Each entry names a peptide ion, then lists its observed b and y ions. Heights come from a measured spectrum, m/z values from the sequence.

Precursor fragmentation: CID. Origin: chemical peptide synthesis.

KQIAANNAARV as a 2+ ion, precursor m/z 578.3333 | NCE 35
257.161	8	b2
274.187	3	y2
313.685	3	b6²⁺
345.224	13	y3
358.196	2	y7²⁺
370.245	22	b3
393.714	7	y8²⁺
416.262	11	y4
441.282	15	b4
512.319	22	b5
514.286	27	y10²⁺
519.794	19	b10²⁺
530.305	64	y5
626.362	2	b6
644.347	43	y6
715.385	44	y7
740.405	1	b7
786.422	100	y8
811.442	5	b8
882.479	5	b9
899.506	98	y9
1027.564	64	y10

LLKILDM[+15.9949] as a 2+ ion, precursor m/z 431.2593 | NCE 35
166.053	5	y1
227.175	32	b2
281.080	19	y2
355.270	2	b3
374.717	2	y6²⁺
394.164	3	y3
468.354	3	b4
507.248	5	y4
581.438	17	b5
635.343	100	y5
696.465	9	b6
748.427	8	y6

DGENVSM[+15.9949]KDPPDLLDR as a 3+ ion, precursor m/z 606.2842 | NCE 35
302.098	2	b3
364.701	4	y6²⁺
403.230	3	y3
413.227	100	y7²⁺
416.141	1	b4
439.190	1	b8²⁺
470.740	2	y8²⁺
496.703	53	b9²⁺
515.210	8	b5
516.314	4	y4
534.788	3	y9²⁺
545.229	29	b10²⁺
593.756	6	b11²⁺
631.341	5	y5
651.822	20	y11²⁺
701.356	4	y12²⁺
707.811	3	b13²⁺
728.394	36	y6
749.277	1	b7
758.377	8	y13²⁺
764.353	2	b14²⁺
821.867	1	b15²⁺
825.446	34	y7
877.372	2	b8
992.399	39	b9

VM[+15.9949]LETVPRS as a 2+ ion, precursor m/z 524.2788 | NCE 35
229.640	10	y4²⁺
247.111	30	b2
262.151	2	y2
359.204	56	y3
360.195	20	b3
401.227	4	y7²⁺
458.272	28	y4
471.758	54	b8²⁺
474.745	15	y8²⁺
489.238	22	b4
559.320	32	y5
590.285	22	b5
688.362	38	y6
689.354	31	b6
801.446	100	y7
942.508	1	b8
948.482	1	y8

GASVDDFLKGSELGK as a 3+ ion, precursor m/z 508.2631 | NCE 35
216.098	3	b3
315.166	1	b4
317.218	3	y3
359.708	3	y7²⁺
416.250	3	y8²⁺
489.785	9	y9²⁺
547.298	5	y10²⁺
590.314	5	y6
604.812	100	y11²⁺
654.346	28	y12²⁺
688.838	3	b14²⁺
697.862	79	y13²⁺

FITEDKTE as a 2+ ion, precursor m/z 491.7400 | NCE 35
148.060	1	y1
249.108	2	y2
261.160	31	b2
362.207	12	b3
377.203	2	y3
418.213	3	b7²⁺
606.277	1	b5
621.273	9	y5
722.320	100	y6
734.372	2	b6
835.420	5	b7

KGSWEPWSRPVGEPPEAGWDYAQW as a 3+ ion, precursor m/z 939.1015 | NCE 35
333.156	3	y2
404.193	2	y3
557.775	6	b9²⁺
567.256	2	y4
588.278	3	b5
655.836	17	b11²⁺
682.283	3	y5
684.346	3	b12²⁺
685.330	1	b6
748.868	99	b13²⁺
797.394	5	b14²⁺
845.920	2	b15²⁺
868.362	3	y6
871.410	15	b7
910.442	29	b16²⁺
925.384	4	y7
945.960	8	b17²⁺
972.947	2	y17²⁺
974.471	14	b18²⁺
996.421	6	y8
1067.511	38	b19²⁺
1114.543	7	b9
1125.464	36	y9
1206.556	41	b21²⁺
1222.516	1	y10
1242.074	67	b22²⁺
1306.104	100	b23²⁺
1319.569	19	y11
1505.633	2	y13

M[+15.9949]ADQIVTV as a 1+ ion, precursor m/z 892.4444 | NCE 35
334.107	4	b3
462.165	10	b4
559.345	2	y5
575.249	44	b5
674.372	100	y6
775.365	56	b7

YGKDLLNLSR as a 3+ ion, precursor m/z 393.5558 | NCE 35
175.119	3	y1
188.121	3	y3²⁺
221.092	3	b2
245.143	18	y4²⁺
262.151	46	y2
301.685	4	y5²⁺
345.695	36	b6²⁺
349.187	3	b3
358.227	4	y6²⁺
375.235	57	y3
402.716	7	b7²⁺
459.258	9	b8²⁺
464.214	3	b4
479.788	9	y8²⁺
489.278	100	y4
508.298	34	y9²⁺
577.298	16	b5
602.362	1	y5
690.382	18	b6
804.425	6	b7

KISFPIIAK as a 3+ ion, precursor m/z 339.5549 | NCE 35
147.113	2	y1
166.121	3	y3²⁺
218.150	7	y2
242.186	1	b2
271.189	46	y5²⁺
287.173	58	b5²⁺
329.218	18	b3
331.234	100	y3
344.723	4	y6²⁺
400.257	4	b7²⁺
444.318	22	y4
476.287	50	b4
541.371	9	y5
573.340	31	b5
686.424	6	b6

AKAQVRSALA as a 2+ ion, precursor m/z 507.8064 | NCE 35
200.139	18	b2
203.139	4	y2
271.176	5	b3
327.706	2	b6²⁺
361.208	1	y4
371.222	3	b7²⁺
372.722	2	y7²⁺
399.235	4	b4
406.741	15	b8²⁺
408.240	3	y8²⁺
463.283	73	b9²⁺
472.288	36	y9²⁺
498.303	17	b5
517.309	14	y5
616.378	20	y6
654.405	8	b6
741.437	2	b7
744.436	32	y7
812.474	15	b8
815.473	100	y8
925.558	2	b9

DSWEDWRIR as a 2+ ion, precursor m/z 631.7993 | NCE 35
288.203	3	y2
315.695	31	y4²⁺
373.209	5	y5²⁺
437.730	1	y6²⁺
518.188	2	b4
530.770	5	y7²⁺
574.286	100	y8²⁺
745.410	2	y5
975.396	3	b7
1060.532	1	y7
1088.480	4	b8

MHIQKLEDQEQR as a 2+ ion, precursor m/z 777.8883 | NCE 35
269.107	30	b2
303.178	14	y2
382.191	34	b3
432.220	4	y3
510.249	14	b4
523.267	4	y8²⁺
560.279	100	y4
638.344	11	b5
643.839	23	y10²⁺
675.306	23	y5
712.368	26	y11²⁺
751.428	14	b6
804.348	36	y6
880.471	15	b7
917.432	64	y7
995.498	88	b8
1045.527	42	y8
1123.556	4	b9
1173.586	41	y9
1252.599	15	b10
1286.670	37	y10
1380.658	5	b11

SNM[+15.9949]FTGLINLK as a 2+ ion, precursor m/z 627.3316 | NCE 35
202.082	10	b2
260.197	10	y2
349.118	27	b3
374.240	71	y3
487.324	67	y4
496.186	23	b4
526.794	98	y9²⁺
583.816	11	y10²⁺
597.234	24	b5
600.408	23	y5
654.255	4	b6
657.429	93	y6
758.477	94	y7
767.339	20	b7
880.423	33	b8
905.545	100	y8
994.466	9	b9
1052.581	28	y9
1107.550	16	b10